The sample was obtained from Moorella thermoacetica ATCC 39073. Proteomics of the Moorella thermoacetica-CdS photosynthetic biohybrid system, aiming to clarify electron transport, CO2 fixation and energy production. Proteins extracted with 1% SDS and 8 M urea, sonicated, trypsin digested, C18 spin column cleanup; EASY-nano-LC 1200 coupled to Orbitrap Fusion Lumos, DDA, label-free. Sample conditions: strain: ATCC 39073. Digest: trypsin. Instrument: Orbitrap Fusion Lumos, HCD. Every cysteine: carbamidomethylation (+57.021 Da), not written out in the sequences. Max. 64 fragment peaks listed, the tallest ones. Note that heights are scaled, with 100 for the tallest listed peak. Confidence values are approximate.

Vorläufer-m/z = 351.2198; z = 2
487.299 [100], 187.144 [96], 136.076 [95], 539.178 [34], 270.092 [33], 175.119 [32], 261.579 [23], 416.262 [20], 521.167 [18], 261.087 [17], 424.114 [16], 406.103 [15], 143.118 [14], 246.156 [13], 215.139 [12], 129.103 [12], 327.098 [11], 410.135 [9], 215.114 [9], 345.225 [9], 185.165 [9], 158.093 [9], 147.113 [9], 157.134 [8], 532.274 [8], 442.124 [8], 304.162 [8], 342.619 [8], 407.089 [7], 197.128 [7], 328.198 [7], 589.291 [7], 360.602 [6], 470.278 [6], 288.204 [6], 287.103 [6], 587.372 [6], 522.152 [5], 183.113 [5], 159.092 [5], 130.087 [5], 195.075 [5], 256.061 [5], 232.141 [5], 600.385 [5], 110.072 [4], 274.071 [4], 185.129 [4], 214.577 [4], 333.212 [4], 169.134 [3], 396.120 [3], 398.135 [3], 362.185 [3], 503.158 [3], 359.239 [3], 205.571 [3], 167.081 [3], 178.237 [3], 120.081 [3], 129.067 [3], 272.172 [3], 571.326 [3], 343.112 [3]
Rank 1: TLAAIGR (more likely than not, 65%); or TIAAIGR (less likely, 35%)
Measured neutral mass: 700.425 Da
Peak labels for the leading candidate: y1-NH3 (158.093), y1 (175.119), a2 (187.144), b2-H2O (197.128), y2-NH3 (215.114), b2 (215.139), y2 (232.141), y3-NH3 (328.198), y3 (345.225), y4 (416.262), y5-NH3 (470.278), y5 (487.299), y6 (600.385)